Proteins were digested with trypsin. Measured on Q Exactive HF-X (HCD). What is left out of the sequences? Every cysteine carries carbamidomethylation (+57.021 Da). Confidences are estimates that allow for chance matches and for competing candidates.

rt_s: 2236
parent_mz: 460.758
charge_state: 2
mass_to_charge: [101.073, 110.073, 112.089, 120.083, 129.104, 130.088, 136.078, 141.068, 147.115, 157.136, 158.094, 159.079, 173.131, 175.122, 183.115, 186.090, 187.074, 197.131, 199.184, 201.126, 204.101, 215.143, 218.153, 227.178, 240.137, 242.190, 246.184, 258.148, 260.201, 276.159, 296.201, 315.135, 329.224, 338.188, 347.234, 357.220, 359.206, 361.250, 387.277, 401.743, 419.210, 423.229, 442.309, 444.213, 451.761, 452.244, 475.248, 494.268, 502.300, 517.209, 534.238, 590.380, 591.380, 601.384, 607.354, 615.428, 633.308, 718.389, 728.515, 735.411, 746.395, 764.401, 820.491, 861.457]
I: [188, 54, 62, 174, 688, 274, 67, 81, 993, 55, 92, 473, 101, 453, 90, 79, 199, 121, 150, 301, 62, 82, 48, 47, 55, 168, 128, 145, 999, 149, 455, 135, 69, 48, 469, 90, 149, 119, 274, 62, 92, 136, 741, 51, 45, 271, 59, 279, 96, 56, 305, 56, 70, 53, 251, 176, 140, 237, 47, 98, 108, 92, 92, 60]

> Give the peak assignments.
175.12: y1; 387.28: y3; 502.30: y4; 764.40: y6; 419.21: b3; 534.24: b4; 633.31: b5; 746.40: b6; 158.09: y1-NH3; 517.21: b4-NH3; 452.24: prec-NH3++; 112.09: imm R-NH3; 120.08: imm F

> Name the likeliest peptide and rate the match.
RFDDVLR
Match confidence: 99%
Apparently also in the isolation window: DAQIAFEK, charge 2, m/z 461.24; its peaks: 147.12: y1; 187.07: b2; 276.16: y2; 315.14: b3; 423.23: y3; 494.27: y4; 607.35: y5; 735.41: y6